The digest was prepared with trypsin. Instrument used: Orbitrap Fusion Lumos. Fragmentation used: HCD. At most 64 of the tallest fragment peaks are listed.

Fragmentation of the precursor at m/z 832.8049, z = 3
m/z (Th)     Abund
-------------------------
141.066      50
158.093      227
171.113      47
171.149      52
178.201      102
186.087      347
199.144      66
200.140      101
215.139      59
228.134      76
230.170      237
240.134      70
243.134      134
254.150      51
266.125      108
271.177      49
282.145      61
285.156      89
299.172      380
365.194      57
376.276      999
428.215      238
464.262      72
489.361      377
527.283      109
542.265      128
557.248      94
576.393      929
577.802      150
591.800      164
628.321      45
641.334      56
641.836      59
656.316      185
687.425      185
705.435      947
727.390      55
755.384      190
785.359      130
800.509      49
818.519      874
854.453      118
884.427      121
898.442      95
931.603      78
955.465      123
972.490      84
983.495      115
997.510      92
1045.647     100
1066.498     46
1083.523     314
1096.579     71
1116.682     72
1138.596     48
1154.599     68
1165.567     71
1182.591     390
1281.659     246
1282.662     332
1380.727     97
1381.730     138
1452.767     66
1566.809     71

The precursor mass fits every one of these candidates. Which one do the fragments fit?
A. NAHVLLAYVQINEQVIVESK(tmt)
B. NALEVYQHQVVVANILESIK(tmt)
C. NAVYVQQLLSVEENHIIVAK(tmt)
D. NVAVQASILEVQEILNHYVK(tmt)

Answer: B
Looking at matched b and y ions, we get 2 for A, 20 for B, 3 for C and 3 for D.

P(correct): 0.99
Peak identities:
mz,ion
158.093,a2
171.113,int. VA
171.149,int. VV-CO
186.087,b2
199.144,int. VV
200.140,int. QV-CO
215.139,int. LE-CO
228.134,int. QV
230.170,whole tag
243.134,int. LE
266.125,int. QH
271.177,a3
282.145,b3-NH3
285.156,int. VAN
299.172,b3
365.194,int. HQV
376.276,y1
428.215,b4
464.262,int. HQVV
489.361,y2
527.283,b5
542.265,b9^2+
557.248,int. YQHQ
576.393,y3
591.800,b10^2+
641.334,b11^2+
641.836,b11^2+ M+1
687.425,y4-H2O
705.435,y4
800.509,y5-H2O
818.519,y5
931.603,y6
955.465,b8
1045.647,y7
1066.498,b9-NH3
1083.523,b9
1116.682,y8
1154.599,a10
1165.567,b10-NH3
1182.591,b10
1281.659,b11
1282.662,b11 M+1
1380.727,b12
1381.730,b12 M+1